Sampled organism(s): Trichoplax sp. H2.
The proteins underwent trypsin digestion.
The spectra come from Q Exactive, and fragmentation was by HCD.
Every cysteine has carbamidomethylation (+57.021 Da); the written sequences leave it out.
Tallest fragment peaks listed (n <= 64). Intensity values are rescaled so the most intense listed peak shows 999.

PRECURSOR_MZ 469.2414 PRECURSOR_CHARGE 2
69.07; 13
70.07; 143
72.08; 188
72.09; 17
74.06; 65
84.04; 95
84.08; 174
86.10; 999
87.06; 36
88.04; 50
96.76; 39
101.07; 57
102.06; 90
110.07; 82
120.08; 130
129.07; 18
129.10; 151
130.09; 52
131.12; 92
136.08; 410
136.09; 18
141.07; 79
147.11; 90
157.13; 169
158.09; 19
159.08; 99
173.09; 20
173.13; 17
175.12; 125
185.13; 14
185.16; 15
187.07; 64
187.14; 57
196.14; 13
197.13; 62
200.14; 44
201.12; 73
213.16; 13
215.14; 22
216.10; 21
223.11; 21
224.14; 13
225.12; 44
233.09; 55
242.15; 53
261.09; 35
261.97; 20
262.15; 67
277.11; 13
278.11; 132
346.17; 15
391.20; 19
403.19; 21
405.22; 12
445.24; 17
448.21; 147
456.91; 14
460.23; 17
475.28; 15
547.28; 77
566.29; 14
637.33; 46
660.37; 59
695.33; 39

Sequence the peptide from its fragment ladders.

The precursor, m/z 469.2414 with charge state 2+, has neutral mass 936.468 Da.

y series, read from the C-terminus, starting from water plus a proton (19.018):
y1 175.12: +156.10 = R
y2 262.15: +87.03 = S
y 448.21: +186.06 = a gap (could be W, or A + D, or E + G, in either order)
y 660.37: +212.16 = a gap (could be L/I + V, in either order)
Gap from the last y ion to MH+: 277.11 = a gap (could be N + Y, in either order)

b ladder, starting at 1.007 for a proton, read from the N-terminus:
b2 278.11: +277.10 = a gap (could be N + Y, in either order)
b3 391.20: +113.09 = L/I
b5 547.28: +156.08 = a gap (could be G + V, in either order)
MH+ less water exceeds the last b ion by 372.18, corresponding to an unassigned stretch

From b 391.20, y 448.21 and the neutral mass: 99.07 = V
From b 547.28, y 448.21 and the neutral mass: 57.01 = G
From b 547.28, y 262.15 and the neutral mass: 129.05 = E

Partial sequence: <277.10>LVGESR. Any L could be I.

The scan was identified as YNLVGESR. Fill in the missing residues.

277.10: YN, 277.106 by calculation
Its calculated mass is 936.466 Da, and the precursor gives 936.468.

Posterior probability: 99%
Annotation: 86.10 L/I immonium | 136.08 Y immonium | 72.08 V immonium | 448.21 y4 | 278.11 b2 | 175.12 y1 | 159.08 GE-CO internal | 84.04 E-H2O immonium | 102.06 E immonium | 547.28 b5 | 262.15 y2 | 187.07 GE internal | 660.37 y6 | 87.06 N immonium | 261.09 b2-NH3 | 216.10 y4-NH3 2+ | 391.20 b3 | 158.09 y1-NH3 | 460.23 prec-H2O 2+ | 185.16 LV-CO internal | 213.16 LV internal